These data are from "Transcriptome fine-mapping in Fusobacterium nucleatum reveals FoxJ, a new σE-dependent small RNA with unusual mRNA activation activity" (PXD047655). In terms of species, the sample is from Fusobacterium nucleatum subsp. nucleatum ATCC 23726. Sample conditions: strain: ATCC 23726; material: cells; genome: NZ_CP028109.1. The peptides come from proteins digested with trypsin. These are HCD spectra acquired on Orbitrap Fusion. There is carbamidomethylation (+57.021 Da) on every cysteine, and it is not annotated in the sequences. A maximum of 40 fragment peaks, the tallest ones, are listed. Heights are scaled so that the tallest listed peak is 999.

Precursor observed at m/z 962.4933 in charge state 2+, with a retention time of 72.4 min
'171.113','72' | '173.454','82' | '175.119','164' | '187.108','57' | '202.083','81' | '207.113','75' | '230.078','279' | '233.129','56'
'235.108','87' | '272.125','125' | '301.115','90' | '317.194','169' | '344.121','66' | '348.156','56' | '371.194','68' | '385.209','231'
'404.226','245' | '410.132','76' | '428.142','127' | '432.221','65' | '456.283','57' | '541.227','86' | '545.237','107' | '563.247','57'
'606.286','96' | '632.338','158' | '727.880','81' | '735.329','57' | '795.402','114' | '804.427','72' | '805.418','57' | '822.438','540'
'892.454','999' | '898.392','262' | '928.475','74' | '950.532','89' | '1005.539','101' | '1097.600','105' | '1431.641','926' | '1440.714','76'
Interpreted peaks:
171.113: b2
385.209: b4
804.427: y7-H2O
805.418: y7-NH3
822.438: y7
950.532: y8
1097.600: y9
1440.714: y12
Best hit: IGVDVNNDFKPSYNTIK (90%)
Modified residues: none; Monoisotopic mass: 1922.9738 Da; Error: -0.9 ppm; Cleavages seen: 6 of 16; Species: Fusobacterium nucleatum; Neutral mass: 1922.972 Da; Stretches of unproven order: I1-G2, V3-D4, N6-D8, P11-K17